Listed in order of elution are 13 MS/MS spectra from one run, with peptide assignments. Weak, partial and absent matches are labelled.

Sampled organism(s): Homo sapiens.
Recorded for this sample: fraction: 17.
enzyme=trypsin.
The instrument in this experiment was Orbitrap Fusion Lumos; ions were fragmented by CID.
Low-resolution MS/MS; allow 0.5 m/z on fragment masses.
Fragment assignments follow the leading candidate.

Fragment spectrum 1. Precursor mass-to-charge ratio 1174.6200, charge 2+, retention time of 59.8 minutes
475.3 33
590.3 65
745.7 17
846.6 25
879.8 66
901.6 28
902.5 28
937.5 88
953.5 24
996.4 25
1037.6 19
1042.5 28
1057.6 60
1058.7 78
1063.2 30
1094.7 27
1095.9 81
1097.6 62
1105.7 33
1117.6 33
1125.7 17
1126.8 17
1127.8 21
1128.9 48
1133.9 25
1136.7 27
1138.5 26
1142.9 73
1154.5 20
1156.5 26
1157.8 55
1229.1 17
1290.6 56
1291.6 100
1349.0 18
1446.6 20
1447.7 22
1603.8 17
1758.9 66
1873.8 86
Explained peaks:
1291.6,b10
937.5,b15²⁺
1873.8,b15
1758.9,b14
590.3,y3
1057.6,y7
475.3,y2
901.6,y6
846.6,b6
1447.7,b11
1603.8,y12
Ranking:
- [+229.1629]-VGMVETNSQ[+0.9840]DRPVDDVK[+229.1629] 0.55
- [+229.1629]-VGMVETNSQDRPVDDVK[+229.1629] via the M+1 peak 0.20
- [+229.1629]-VGMVETN[+0.9840]SQDRPVDDVK[+229.1629] 0.15
Source protein: Peptidyl-prolyl cis-trans isomerase-like 1 (PPIL1, Q9Y3C6)

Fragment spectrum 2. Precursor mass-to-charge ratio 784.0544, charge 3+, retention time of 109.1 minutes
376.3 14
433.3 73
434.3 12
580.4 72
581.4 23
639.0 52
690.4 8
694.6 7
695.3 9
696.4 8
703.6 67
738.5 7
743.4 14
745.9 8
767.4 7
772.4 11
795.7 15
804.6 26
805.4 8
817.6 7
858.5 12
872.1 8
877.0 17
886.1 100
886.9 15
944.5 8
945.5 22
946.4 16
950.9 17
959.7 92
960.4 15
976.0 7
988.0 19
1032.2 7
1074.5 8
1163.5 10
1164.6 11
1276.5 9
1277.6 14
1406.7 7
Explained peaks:
886.1,b13²⁺
959.7,b14²⁺
433.3,y2
580.4,y3
703.6,b10²⁺
639.0,b9²⁺
804.6,b12²⁺
581.4,y3 M+1
945.5,y6
877.0,b13-H2O²⁺
950.9,b14-H2O²⁺ or b14-NH3²⁺
946.4,y6 M+1
376.3,y1
743.4,y4
858.5,y5
434.3,y2 M+1
1163.5,b8
1276.5,b9
690.4,b4
1074.5,y7
Ranking:
- [+229.1629]-FIAEDDENLESDYFGK[+229.1629] 0.99
Source protein: Interleukin-18 (IL18, Q14116)

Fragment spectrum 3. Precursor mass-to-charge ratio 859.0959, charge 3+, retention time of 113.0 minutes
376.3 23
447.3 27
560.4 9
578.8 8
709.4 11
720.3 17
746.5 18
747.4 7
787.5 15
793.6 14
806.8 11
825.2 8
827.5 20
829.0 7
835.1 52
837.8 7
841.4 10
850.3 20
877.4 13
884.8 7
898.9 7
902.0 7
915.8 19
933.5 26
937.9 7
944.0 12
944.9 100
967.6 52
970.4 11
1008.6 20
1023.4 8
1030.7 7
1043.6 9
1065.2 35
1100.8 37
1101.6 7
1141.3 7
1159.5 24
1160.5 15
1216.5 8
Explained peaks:
1100.8,b19²⁺
1065.2,b18²⁺
447.3,y2
1159.5,b8
376.3,y1
1008.6,b17²⁺
850.3,b14²⁺ or y14²⁺
915.8,b15²⁺
746.5,y5
720.3,b12-H2O²⁺
1160.5,b8 M+1
793.6,b13²⁺ or y13-NH3²⁺
877.4,y6
944.0,b16²⁺
709.4,y12²⁺
560.4,y3
1216.5,b9
1023.4,y17²⁺
747.4,y5 M+1
1101.6,y8-NH3
898.9,y15-H2O²⁺
Ranking:
- [+229.1629]-EATN[+0.9840]DDPWGPSGQLMGEIAK[+229.1629] 0.75

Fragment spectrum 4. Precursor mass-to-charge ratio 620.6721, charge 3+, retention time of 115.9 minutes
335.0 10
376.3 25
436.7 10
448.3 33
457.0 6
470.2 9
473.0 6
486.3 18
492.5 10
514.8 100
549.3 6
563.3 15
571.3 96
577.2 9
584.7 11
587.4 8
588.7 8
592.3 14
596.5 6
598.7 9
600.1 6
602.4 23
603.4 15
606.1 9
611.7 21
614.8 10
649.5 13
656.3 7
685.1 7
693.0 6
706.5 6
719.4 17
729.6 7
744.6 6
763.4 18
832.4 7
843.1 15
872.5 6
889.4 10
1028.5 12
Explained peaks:
514.8,b8²⁺
571.3,b9²⁺
448.3,y3
763.4,b13²⁺
719.4,y6
563.3,y4
649.5,b11²⁺
1028.5,b8
614.8,p-H2O³⁺
889.4,y8
335.0,y2
832.4,y7
872.5,b6
600.1,b3-NH3
Ranking:
- [+229.1629]-QVC[+57.0215]LAAVGLVGDLC[+57.0215]R 0.99
Source protein: Importin subunit beta-1 (KPNB1, Q14974)

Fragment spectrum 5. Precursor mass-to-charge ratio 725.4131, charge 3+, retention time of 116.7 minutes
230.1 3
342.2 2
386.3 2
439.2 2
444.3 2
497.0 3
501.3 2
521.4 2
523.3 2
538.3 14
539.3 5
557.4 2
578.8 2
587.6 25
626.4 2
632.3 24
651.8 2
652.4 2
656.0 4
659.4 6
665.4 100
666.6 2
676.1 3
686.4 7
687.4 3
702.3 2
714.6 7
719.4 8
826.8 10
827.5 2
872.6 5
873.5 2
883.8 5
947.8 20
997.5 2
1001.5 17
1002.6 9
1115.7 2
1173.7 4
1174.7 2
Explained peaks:
665.4,b13³⁺
587.6,y8²⁺
947.8,b12²⁺
1001.5,b6
826.8,b10²⁺
1002.6,b6 M+1
719.4,y6
686.4,b4
883.8,b11²⁺
872.6,b5
1173.7,y8
687.4,b4 M+1
501.3,b6²⁺
651.8,y9²⁺
557.4,b3
873.5,b5 M+1
1174.7,y8 M+1
444.3,b2
Ranking:
- [+229.1629]-TILEWEPK[+229.1629]PVNQVY 0.99
Source protein: Tissue factor (F3, P13726)

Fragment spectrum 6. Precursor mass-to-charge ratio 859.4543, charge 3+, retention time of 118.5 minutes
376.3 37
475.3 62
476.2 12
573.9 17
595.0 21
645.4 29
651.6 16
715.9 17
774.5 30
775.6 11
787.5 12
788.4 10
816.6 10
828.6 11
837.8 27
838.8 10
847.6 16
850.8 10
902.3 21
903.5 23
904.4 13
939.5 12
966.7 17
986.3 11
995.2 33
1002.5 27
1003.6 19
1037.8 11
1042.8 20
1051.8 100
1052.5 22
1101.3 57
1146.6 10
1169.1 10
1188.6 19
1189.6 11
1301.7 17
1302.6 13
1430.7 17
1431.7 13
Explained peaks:
1051.8,b17²⁺
475.3,y2
1101.3,b18²⁺
376.3,y1
995.2,b16²⁺
774.5,y5
645.4,y4
1002.5,b7
837.8,b13²⁺
903.5,y6
595.0,b8²⁺
902.3,b14²⁺
1042.8,b17-H2O²⁺
1188.6,b8
1301.7,b9
573.9,y9²⁺
966.7,b15²⁺
715.9,b10²⁺
1430.7,b10
651.6,b9²⁺
1302.6,b9 M+1
1431.7,b10 M+1
904.4,y6 M+1
476.2,y2 M+1
787.5,b5
775.6,y5 M+1
828.6,b13-H2O²⁺
1189.6,b8 M+1
1146.6,y9
Ranking:
- [+229.1629]-LLDSESQWLEN[+0.9840]GAEEGIVK[+229.1629] 0.90
Source protein: Palmitoyltransferase ZDHHC20 (ZDHHC20, Q5W0Z9)

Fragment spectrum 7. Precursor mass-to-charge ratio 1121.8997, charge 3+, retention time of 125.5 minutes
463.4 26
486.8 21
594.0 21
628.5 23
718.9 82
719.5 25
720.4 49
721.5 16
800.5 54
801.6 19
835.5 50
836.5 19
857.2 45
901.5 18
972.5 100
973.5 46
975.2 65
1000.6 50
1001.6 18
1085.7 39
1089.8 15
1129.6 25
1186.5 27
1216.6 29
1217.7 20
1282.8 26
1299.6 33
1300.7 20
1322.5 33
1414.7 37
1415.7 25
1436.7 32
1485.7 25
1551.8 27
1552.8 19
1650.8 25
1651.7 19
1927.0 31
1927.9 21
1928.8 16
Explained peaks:
972.5,y6
718.9,y10²⁺
975.2,y15²⁺
800.5,b6
1000.6,b8
835.5,y5
720.4,y4
973.5,y6 M+1
857.2,b15²⁺
1085.7,y7
1414.7,b12
1322.5,b23²⁺
1299.6,b11
1436.7,y10
1927.0,b17
1216.6,y8
1551.8,y11
1186.5,b10
463.4,y2
1129.6,b9
1415.7,b12 M+1
1485.7,b13
1650.8,y12
628.5,b4
486.8,y6²⁺
594.0,b10²⁺
1927.9,b17 M+1
1217.7,y8 M+1
1300.7,b11 M+1
1651.7,y12 M+1
801.6,b6 M+1
836.5,y5 M+1
1552.8,y11 M+1
1001.6,b8 M+1
901.5,b7
721.5,y4 M+1
Ranking:
- [+229.1629]-DLGLGDTVEGLDAQVVN[+0.9840]GYMIHDQESK[+229.1629] via the M+1 peak 0.90
Source protein: Squalene monooxygenase (SQLE, Q14534)

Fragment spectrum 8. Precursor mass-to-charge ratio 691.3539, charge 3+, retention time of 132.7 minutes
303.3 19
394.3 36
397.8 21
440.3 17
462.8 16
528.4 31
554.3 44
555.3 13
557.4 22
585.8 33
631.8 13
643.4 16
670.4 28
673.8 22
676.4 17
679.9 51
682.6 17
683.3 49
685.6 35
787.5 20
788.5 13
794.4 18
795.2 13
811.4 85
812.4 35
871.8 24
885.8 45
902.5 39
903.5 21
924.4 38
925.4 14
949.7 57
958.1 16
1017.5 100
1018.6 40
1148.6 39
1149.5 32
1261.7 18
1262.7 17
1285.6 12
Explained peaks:
1017.5,b7
811.4,y6
949.7,b14²⁺
683.3,y5
885.8,b13²⁺
554.3,y4
1018.6,b7 M+1
1148.6,b8
902.5,b6
924.4,y7
685.6,p-H2O³⁺
812.4,y6 M+1
585.8,y9²⁺
1149.5,b8 M+1
528.4,y8²⁺
670.4,b4-H2O
557.4,b3
903.5,b6 M+1
787.5,b5
303.3,y2
794.4,y6-NH3
1261.7,b9
440.3,y3
1262.7,b9 M+1
643.4,y10²⁺
462.8,y7²⁺
925.4,y7 M+1
631.8,b9²⁺
555.3,y4 M+1
788.5,b5 M+1
1285.6,y10
Ranking:
- [+229.1629]-ILTMVDDMLQENHQR 0.99
Source protein: V-type proton ATPase subunit H (ATP6V1H, Q9UI12)

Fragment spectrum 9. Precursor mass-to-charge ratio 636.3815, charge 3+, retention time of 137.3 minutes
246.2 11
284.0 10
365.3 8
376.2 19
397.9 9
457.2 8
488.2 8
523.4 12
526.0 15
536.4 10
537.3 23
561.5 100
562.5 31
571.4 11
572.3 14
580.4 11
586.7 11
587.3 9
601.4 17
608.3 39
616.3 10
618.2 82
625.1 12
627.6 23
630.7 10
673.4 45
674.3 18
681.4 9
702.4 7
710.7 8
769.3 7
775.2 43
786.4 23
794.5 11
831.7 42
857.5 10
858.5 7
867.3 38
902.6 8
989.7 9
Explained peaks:
561.5,b9²⁺
618.2,b10²⁺
673.4,y6
775.2,b13²⁺
831.7,b14²⁺
867.3,b15²⁺
786.4,y7
674.3,y6 M+1
526.0,b8²⁺
794.5,b6
246.2,y2
630.7,p-H2O³⁺
857.5,y8
616.3,y5
681.4,b5
488.2,y4
710.7,b12²⁺
858.5,y8 M+1
769.3,y7-NH3
Ranking:
- [+229.1629]-PVALALQQALGQELAR 0.90
Source protein: Integrator complex subunit 1 (INTS1, Q8N201)

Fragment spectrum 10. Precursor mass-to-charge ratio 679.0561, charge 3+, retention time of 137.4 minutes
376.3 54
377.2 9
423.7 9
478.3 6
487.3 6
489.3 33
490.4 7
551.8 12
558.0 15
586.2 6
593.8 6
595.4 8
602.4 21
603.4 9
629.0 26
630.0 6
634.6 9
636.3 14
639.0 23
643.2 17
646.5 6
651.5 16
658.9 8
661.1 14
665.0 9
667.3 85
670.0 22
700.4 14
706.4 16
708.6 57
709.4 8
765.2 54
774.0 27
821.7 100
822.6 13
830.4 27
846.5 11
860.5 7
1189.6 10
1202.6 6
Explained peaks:
821.7,b12-H2O²⁺
376.3,y1
765.2,b11-H2O²⁺
489.3,y2
774.0,b11²⁺
700.4,b10²⁺ or y10-H2O²⁺
636.3,y3
551.8,b7²⁺
846.5,y5
1189.6,b8
423.7,y5²⁺
377.2,y1 M+1
595.4,b8²⁺
860.5,b5
490.4,y2 M+1
487.3,b6²⁺
478.3,b6-H2O²⁺
586.2,b8-H2O²⁺
Ranking:
- [+229.1629]-Q[+0.9840]VC[+57.0215]EIIESPLFLK[+229.1629] 0.95
Source protein: COP9 signalosome complex subunit 6 (COPS6, Q7L5N1)

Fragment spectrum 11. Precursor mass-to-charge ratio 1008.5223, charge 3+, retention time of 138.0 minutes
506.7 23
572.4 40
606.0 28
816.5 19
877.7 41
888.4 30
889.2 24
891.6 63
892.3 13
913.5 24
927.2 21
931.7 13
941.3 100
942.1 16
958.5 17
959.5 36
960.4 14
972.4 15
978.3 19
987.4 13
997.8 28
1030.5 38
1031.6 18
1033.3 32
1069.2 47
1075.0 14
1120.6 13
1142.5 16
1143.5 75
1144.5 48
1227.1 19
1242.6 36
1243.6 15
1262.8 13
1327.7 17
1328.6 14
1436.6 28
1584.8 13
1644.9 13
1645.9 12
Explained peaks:
941.3,b16²⁺
1143.5,y11
891.6,b15²⁺
1144.5,y11 M+1
572.4,b4
1030.5,y10
959.5,y9
1242.6,y12
1033.3,b18²⁺
888.4,y8
997.8,b17²⁺
1436.6,y14
913.5,b7
1031.6,y10 M+1
1327.7,b11
1243.6,y12 M+1
1328.6,b11 M+1
960.4,y9 M+1
1644.9,b14
1645.9,b14 M+1
Ranking:
- [+229.1629]-ATVAPEDVSEVIFGHVLAAGC[+57.0215]GQN[+0.9840]PVR 0.50
- [+229.1629]-ATVAPEDVSEVIFGHVLAAGC[+57.0215]GQ[+0.9840]NPVR 0.35
Source protein: Acetyl-CoA acetyltransferase, cytosolic (ACAT2, Q9BWD1)

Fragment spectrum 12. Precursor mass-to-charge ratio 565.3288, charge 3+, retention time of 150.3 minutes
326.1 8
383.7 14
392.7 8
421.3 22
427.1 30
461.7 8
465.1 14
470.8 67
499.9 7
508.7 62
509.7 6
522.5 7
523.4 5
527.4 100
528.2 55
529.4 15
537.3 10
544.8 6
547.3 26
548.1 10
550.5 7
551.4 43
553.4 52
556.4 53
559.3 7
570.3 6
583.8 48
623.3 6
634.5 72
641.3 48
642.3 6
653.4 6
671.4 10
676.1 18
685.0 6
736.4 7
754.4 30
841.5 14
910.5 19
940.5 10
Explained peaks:
527.4,b8²⁺
634.5,b10²⁺
470.8,b7²⁺
528.2,y4
583.8,b9²⁺
641.3,y5
427.1,y3
754.4,y6
421.3,b6²⁺
910.5,y8
676.1,b11-H2O²⁺
841.5,b6
940.5,b7
671.4,b4
461.7,b7-H2O²⁺
392.7,b5²⁺
326.1,y2
736.4,y6-H2O
559.3,p-H2O³⁺
685.0,b11²⁺
653.4,b4-H2O
623.3,y5-H2O
570.3,b3
642.3,y5 M+1
Ranking:
- [+229.1629]-VLQTLGVLLTTC[+47.9847]R 0.85
Source protein: Nucleotide exchange factor SIL1 (SIL1, Q9H173)

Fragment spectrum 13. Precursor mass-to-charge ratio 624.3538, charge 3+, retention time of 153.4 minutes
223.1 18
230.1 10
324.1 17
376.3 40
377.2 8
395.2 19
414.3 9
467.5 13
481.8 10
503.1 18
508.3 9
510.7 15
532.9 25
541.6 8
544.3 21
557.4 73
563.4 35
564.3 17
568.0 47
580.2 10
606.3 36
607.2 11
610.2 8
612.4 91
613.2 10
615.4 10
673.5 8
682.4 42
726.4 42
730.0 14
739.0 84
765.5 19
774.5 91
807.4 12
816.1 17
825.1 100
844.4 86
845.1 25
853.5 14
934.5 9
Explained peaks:
825.1,b14²⁺
774.5,b13²⁺
844.4,b15-H2O²⁺
739.0,b12²⁺
682.4,b11²⁺
726.4,b5
532.9,b8²⁺
395.2,y4
765.5,b13-H2O²⁺
223.1,y2
324.1,y3
816.1,b14-H2O²⁺
730.0,b12-H2O²⁺
853.5,b15²⁺
807.4,y8
508.3,y5
414.3,b2
934.5,b7-NH3
673.5,b11-H2O²⁺
Ranking:
- [+229.1629]-IAPNTPQLADIIATGF 0.90
Source protein: BOS complex subunit NOMO1 (NOMO1, Q15155)